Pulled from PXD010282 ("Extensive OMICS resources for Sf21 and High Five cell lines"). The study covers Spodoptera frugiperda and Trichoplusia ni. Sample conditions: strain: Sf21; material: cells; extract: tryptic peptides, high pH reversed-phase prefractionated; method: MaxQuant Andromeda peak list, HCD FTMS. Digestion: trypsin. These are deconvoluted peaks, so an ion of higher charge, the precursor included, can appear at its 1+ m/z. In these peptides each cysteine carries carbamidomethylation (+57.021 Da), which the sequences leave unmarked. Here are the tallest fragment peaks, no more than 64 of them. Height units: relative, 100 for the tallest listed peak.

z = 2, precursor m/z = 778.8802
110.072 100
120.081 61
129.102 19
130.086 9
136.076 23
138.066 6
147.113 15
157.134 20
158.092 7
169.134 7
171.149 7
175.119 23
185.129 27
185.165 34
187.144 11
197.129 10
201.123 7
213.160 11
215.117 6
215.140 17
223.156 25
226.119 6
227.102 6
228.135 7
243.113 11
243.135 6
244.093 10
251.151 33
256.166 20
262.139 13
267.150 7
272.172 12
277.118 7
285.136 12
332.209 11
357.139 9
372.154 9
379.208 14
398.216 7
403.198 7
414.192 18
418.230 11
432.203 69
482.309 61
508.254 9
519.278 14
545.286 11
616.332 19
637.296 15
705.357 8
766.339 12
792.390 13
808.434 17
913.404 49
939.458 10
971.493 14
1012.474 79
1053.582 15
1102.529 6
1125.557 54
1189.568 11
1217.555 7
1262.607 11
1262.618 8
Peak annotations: 175.119 y1, 379.208 y3, 508.254 y4, 637.296 y5, 766.339 y6, 913.404 y7, 1012.474 y8, 1125.557 y9, 1262.618 y10, 432.203 b3, 545.286 b4, 158.092 y1-NH3, 215.117 y2-NH3, 414.192 b3-H2O, 267.150 a2, 185.165 internal LV-CO, 213.160 internal LV, 223.156 internal HL-CO, 251.151 internal HL, 277.118 internal FE, 285.136 internal FH, 398.216 internal FHL, 110.072 Imm-H, 120.081 Imm-F
Likeliest peptide: FFHLVFEEEFGR
Estimated confidence: 99%
PTMs: none | Backbone bonds with an ion: 9 of 11 | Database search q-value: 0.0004 | Precursor neutral mass: 1555.746 Da | Order not shown by the fragments: F10-G11